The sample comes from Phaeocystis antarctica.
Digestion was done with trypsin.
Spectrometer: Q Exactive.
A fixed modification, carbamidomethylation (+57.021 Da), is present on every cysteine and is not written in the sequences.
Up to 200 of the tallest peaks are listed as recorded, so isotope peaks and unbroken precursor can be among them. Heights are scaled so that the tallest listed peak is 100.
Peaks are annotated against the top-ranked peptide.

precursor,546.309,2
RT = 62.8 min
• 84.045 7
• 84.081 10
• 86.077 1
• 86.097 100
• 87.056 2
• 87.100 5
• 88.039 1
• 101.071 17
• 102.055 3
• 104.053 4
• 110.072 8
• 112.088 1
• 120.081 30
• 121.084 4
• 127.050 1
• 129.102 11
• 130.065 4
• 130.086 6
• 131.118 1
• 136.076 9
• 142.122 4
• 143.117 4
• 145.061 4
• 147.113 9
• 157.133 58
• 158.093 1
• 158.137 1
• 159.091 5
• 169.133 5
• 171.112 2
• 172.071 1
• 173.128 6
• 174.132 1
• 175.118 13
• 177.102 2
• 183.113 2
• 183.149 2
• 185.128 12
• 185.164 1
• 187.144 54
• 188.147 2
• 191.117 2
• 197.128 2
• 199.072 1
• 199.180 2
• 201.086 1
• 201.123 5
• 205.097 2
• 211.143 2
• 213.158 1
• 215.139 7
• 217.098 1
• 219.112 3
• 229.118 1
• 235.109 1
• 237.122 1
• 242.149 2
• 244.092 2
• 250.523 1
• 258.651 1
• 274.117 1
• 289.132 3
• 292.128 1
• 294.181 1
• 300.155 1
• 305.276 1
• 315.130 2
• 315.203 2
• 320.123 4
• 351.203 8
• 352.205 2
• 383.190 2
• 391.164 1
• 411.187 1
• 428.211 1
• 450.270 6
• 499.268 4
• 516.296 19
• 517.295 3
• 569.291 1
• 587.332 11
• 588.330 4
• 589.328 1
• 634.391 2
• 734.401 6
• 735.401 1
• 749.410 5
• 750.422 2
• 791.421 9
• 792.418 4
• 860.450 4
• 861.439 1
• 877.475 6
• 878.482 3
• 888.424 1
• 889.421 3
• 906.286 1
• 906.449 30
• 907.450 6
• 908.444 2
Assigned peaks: y1+ +K 147.113, y2+ +F 294.181, y3+ +G 351.203, y4+ +V 450.270, y6+ +AL 634.391, y8+ +QD 877.475, b2+ +TI 215.139, y1-H2O+ 129.102, y1-NH3+ 130.086, y8-NH3+ 860.450, b2-H2O+ 197.128, a2+ 187.144, a3+ 315.203, internal AL-CO 157.133, internal GF-CO 177.102, internal AL 185.128, internal LV-CO 185.164, internal GF 205.097, internal LV 213.158, internal IQ 242.149, internal QD 244.092, internal DAL 300.155, internal QDA 315.130, internal IQDA 428.211, immonium Q-NH3 84.045, immonium K-NH3 84.081, immonium L/I 86.097, immonium D 88.039, immonium Q 101.071, immonium F 120.081, immonium L/I M+1 87.100, immonium F M+1 121.084, internal AL-CO M+1 158.137, a2+ M+1 188.147, y3+ M+1 352.205, y8+ M+1 878.482
Putative peptide: TIQDALVGFK
Probability correct: 99%
PTMs: none | Molecular formula: C50H82N12O15 | Theoretical neutral mass: 1090.6023 Da | Intensity explained: 62% | Observed mass: 1090.603 Da